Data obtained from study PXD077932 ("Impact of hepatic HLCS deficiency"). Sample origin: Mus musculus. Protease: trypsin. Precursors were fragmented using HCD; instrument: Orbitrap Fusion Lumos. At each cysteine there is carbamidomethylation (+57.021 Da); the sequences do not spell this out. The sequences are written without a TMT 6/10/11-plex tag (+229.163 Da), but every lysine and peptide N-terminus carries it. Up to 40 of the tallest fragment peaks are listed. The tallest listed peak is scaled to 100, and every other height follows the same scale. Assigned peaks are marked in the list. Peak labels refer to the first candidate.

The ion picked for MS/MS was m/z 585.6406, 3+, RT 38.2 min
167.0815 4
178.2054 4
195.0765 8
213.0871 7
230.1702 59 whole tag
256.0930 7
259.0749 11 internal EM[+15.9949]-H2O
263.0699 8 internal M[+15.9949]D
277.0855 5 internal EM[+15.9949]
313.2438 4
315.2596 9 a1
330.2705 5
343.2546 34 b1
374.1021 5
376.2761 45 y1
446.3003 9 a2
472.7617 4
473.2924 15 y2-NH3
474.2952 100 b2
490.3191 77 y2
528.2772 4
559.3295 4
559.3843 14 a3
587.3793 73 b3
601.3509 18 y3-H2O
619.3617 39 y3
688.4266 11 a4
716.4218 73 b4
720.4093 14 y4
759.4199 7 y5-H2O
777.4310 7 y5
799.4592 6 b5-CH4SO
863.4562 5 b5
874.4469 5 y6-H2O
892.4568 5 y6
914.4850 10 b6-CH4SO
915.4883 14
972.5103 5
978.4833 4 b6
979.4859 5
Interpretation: LMIEM[+15.9949]DGTENK (99%)
Modifications: oxidation on M5 | Calculated mass: 1753.8996 Da | Matched intensity: 89% | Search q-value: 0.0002